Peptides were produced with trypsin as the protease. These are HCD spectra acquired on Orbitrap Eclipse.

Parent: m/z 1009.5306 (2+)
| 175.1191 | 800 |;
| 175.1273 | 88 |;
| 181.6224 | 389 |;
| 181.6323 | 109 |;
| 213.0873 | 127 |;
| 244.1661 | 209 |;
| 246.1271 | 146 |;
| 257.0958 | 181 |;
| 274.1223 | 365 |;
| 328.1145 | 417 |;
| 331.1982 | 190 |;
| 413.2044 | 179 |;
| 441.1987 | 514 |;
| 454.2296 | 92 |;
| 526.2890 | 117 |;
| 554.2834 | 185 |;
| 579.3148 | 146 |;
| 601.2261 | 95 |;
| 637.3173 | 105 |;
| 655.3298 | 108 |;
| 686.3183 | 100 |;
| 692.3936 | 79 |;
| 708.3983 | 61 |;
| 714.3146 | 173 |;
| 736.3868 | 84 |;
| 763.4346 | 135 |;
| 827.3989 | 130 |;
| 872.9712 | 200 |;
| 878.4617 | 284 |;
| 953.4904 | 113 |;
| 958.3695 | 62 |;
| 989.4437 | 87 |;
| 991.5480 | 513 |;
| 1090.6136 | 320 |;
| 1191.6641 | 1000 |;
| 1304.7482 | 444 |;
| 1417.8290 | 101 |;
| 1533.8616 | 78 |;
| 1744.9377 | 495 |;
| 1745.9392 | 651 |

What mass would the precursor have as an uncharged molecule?
A neutral mass of 2017.047 Da follows from (m/z − 1.00728) × 2.

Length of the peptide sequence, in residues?
Residues: 18.

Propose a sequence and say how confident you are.
1. LC[+57.0215]PDDLITVLDAITFSPK (confidence 99%)

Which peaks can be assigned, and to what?
y_2 at 244.1661, y_3 at 331.1982, y_5 at 579.3148, y_6 at 692.3936, y_7 at 763.4346, y_8 at 878.4617, y_9 at 991.5480, y_10 at 1090.6136, y_11 at 1191.6641, y_12 at 1304.7482, y_13 at 1417.8290, y_16 at 1744.9377, y_16 2+ at 872.9712, b_2 at 274.1223, b_5 at 601.2261, b_6 at 714.3146, b_7 at 827.3989, a_2 at 246.1271, a_6 at 686.3183, PD internal at 213.0873, PDD internal at 328.1145, PDDL internal at 441.1987, PDDLI internal at 554.2834, PDDLIT internal at 655.3298, y_16 iso1 at 1745.9392

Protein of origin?
Neuroblastoma-amplified sequence isoform X1 (Nbas, A0A9J7G9A5), residues 1874 to 1891.